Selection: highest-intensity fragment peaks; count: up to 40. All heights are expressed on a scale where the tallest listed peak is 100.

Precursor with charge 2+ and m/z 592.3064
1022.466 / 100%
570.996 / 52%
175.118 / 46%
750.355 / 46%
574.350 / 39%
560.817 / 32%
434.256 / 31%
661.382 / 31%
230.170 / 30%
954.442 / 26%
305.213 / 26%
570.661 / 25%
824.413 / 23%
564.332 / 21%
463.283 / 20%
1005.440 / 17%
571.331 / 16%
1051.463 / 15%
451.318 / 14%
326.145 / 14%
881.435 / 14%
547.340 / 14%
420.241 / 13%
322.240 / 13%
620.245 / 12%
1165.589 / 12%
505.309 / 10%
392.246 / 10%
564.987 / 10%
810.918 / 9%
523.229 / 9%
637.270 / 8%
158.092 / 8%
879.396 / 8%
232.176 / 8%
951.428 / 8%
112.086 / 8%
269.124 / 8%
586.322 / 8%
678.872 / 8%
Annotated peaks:
y(1) +R 175.12
y(4) +M(+31.99)GQ 523.23
y(5) +N 637.27
y(6) +L 750.36
b(1) +(+304.21)-E 434.26
b(2) +L 547.34
b(3) +N 661.38
b(4) +M(+31.99) 824.41
b(5) +G 881.44
y(1)-NH3 158.09
y(5)-NH3 620.25
Imm-R-NH3 112.09
tag ion 305.21
Proposed peptide: (+304.21)-ELNM(+31.99)GQR - 90%
Modifications: a TMTpro tag on the N-terminus and dioxidation on M4
Elemental formula: C41[13C]7H83N13[15N]2O17S
Calculated mass: 1182.5988 Da
Explained intensity: 34%
Bonds covered: 6 of 6
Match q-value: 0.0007
Protein match: Medium-chain specific acyl-CoA dehydrogenase, mitochondrial (Acadm, P45952)
Position in protein: 237-243
Species: Mus musculus
Neutral mass: 1182.598 Da
Residues whose order the peaks leave open: none

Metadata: The biological source of the sample is Mus musculus. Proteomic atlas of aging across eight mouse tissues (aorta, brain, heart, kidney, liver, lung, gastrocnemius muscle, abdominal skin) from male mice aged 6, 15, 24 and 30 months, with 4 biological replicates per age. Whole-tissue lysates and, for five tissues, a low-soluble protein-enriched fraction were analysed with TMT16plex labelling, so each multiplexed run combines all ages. The protein sample was treated with trypsin for digestion. The measurements were made on Orbitrap Fusion Lumos.